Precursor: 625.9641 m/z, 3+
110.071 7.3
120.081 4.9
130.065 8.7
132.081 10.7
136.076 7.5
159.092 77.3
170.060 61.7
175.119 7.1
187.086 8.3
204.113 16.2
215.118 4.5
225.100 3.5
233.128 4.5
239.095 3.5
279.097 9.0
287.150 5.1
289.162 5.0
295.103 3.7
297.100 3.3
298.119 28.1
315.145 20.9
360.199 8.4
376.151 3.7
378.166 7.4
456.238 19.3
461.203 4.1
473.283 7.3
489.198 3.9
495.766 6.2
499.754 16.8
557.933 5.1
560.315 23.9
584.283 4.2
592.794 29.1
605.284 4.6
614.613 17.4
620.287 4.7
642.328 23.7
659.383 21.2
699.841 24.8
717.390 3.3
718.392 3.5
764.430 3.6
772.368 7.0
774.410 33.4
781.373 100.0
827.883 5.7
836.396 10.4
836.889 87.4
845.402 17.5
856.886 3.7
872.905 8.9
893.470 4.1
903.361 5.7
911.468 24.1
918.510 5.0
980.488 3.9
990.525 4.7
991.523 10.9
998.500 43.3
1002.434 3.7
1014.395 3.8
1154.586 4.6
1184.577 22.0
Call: WQYDVWSHDVSLANR
Confidence in the match: very high, 99%
Chemical formula: C85H118N24O25
Calculated mass: 1874.8700 Da
Matched intensity: 74%
Cleavages seen: 14 of 14
Species: Homo sapiens
Observed mass: 1874.870 Da
Order not shown by the fragments: none
Assigned peaks: 110.071: Imm-H, 136.076: Imm-Y, 159.092: Imm-W, 175.119: y1, 225.100: int. SH, 279.097: int. YD, 287.150: a2, 289.162: y2, 298.119: b2-NH3, 315.145: b2, 360.199: y3, 378.166: int. YDV, 456.238: y8++, 473.283: y4, 499.754: y9++, 560.315: y5, 584.283: y10-NH3++, 592.794: y10++, 620.287: prec-NH3+++, 642.328: y11++, 659.383: y6, 699.841: y12++, 772.368: y13-H2O++, 774.410: y7, 781.373: y13++, 836.396: y14-H2O++, 836.889: y14-NH3++, 845.402: y14++, 911.468: y8, 980.488: y9-H2O, 998.500: y9, 1184.577: y10

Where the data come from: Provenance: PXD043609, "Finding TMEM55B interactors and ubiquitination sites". This sample is of Homo sapiens origin. The sample: strain: U2OS; material: cells; genotype: overexpression of TMEM55B-GFP; extract: GFP immunoprecipitation, gel bands. The protease here was trypsin. Instrument and fragmentation method: Orbitrap Fusion Lumos, HCD.